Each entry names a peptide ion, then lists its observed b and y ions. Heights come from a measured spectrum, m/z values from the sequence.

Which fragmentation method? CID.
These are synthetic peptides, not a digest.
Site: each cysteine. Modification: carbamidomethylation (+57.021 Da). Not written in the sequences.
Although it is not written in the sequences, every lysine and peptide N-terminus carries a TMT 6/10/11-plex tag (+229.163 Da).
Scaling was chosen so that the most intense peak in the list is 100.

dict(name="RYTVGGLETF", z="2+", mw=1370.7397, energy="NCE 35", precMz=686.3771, data=[(267.134, 6, "y2"), (386.271, 4, "b1"), (403.740, 2, "b5^2"), (432.250, 5, "b6^2"), (488.793, 15, "b7^2"), (553.314, 100, "b8^2"), (603.838, 57, "b9^2"), (623.304, 1, "y6"), (650.382, 3, "b3"), (722.372, 2, "y7"), (749.451, 6, "b4"), (806.472, 3, "b5"), (863.494, 6, "b6"), (976.578, 11, "b7"), (1105.620, 17, "b8"), (1206.668, 2, "b9")])

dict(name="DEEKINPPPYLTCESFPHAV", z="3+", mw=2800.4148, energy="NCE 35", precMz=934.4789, data=[(326.182, 3, "y3"), (345.197, 5, "b1"), (423.235, 19, "y4"), (474.240, 4, "b2"), (480.774, 8, "b4^2"), (524.232, 2, "y9^2"), (537.316, 13, "b5^2"), (570.303, 2, "y5"), (580.774, 9, "y10^2"), (594.337, 100, "b6^2"), (603.282, 6, "b3"), (642.864, 37, "b7^2"), (657.336, 4, "y6"), (691.390, 9, "b8^2"), (710.832, 3, "y12^2"), (739.916, 2, "b9^2"), (759.358, 9, "y13^2"), (786.378, 2, "y7"), (807.885, 42, "y14^2"), (821.448, 18, "b10^2"), (877.990, 29, "b11^2"), (946.409, 2, "y8"), (960.540, 6, "b4"), (1008.529, 4, "b13^2"), (1047.456, 7, "y9"), (1073.051, 16, "b14^2"), (1073.624, 30, "b5"), (1100.077, 5, "y17^2"), (1116.567, 28, "b15^2"), (1160.541, 5, "y10"), (1164.598, 6, "y18^2"), (1187.667, 88, "b6"), (1190.101, 32, "b16^2"), (1229.120, 5, "y19^2"), (1238.627, 1, "b17^2"), (1284.720, 5, "b7"), (1307.157, 1, "b18^2"), (1323.604, 8, "y11"), (1420.657, 8, "y12"), (1517.709, 11, "y13"), (1614.762, 19, "y14"), (1728.805, 2, "y15"), (1754.973, 1, "b11")])

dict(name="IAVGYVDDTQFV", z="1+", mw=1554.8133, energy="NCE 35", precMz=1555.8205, data=[(513.360, 15, "b3"), (570.381, 14, "b4"), (733.445, 29, "b5"), (832.513, 32, "b6"), (947.540, 60, "b7"), (1043.468, 2, "y9"), (1062.567, 100, "b8"), (1142.536, 1, "y10"), (1163.615, 23, "b9"), (1213.573, 3, "y11"), (1291.673, 59, "b10"), (1438.742, 58, "b11")])

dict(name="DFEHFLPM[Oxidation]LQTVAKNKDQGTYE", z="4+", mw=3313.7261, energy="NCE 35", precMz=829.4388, data=[(345.197, 8, "b1"), (379.687, 48, "b4^2"), (453.221, 25, "b5^2"), (492.266, 4, "b2"), (509.763, 13, "b6^2"), (558.290, 4, "b7^2"), (597.251, 6, "y5"), (621.308, 23, "b3"), (631.807, 10, "b8^2"), (685.049, 2, "y14^3"), (688.350, 8, "b9^2"), (712.278, 8, "y6"), (734.061, 4, "y15^3"), (749.406, 2, "b15^3"), (752.379, 10, "b10^2"), (758.367, 25, "b4"), (770.922, 12, "y9^2"), (802.903, 4, "b11^2"), (804.107, 10, "y17^3"), (806.441, 10, "y10^2"), (852.437, 4, "b12^2"), (853.129, 2, "y18^3"), (855.975, 6, "y11^2"), (868.492, 4, "b16^3"), (905.435, 17, "b5"), (906.499, 40, "y12^2"), (949.521, 4, "b18^3"), (968.528, 2, "b19^3"), (970.528, 21, "y13^2"), (990.853, 4, "y21^3"), (1002.211, 4, "b20^3"), (1018.520, 56, "b6"), (1027.070, 25, "y14^2"), (1069.536, 4, "y7"), (1100.588, 6, "y15^2"), (1149.114, 100, "y16^2"), (1183.579, 2, "y8"), (1205.656, 10, "y17^2"), (1279.190, 2, "y18^2")])

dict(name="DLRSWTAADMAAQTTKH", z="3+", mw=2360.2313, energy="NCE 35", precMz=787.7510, data=[(345.197, 16, "b1"), (358.219, 4, "y4^2"), (422.248, 1, "y5^2"), (444.250, 1, "b5^2"), (457.766, 3, "y6^2"), (458.281, 1, "b2"), (493.285, 5, "y7^2"), (494.774, 3, "b6^2"), (513.335, 9, "y2"), (530.293, 3, "b7^2"), (558.805, 7, "y8^2"), (565.811, 3, "b8^2"), (614.382, 19, "y3"), (616.319, 2, "y9^2"), (623.325, 100, "b9^2"), (651.837, 3, "y10^2"), (687.356, 9, "y11^2"), (688.845, 30, "b10^2"), (701.414, 5, "b4"), (715.430, 24, "y4"), (724.364, 46, "b11^2"), (737.880, 19, "y12^2"), (759.882, 46, "b12^2"), (823.912, 24, "b13^2"), (830.919, 1, "y13^2"), (843.489, 13, "y5"), (874.435, 12, "y14^2"), (914.526, 16, "y6"), (924.959, 6, "b15^2"), (985.563, 7, "y7"), (988.541, 6, "b6"), (1009.028, 35, "y16^2"), (1059.578, 3, "b7"), (1103.588, 57, "b16^2"), (1116.603, 15, "y8"), (1130.616, 1, "b8"), (1245.642, 5, "b9"), (1302.667, 3, "y10"), (1373.704, 1, "y11"), (1376.683, 2, "b10"), (1518.757, 3, "b12")])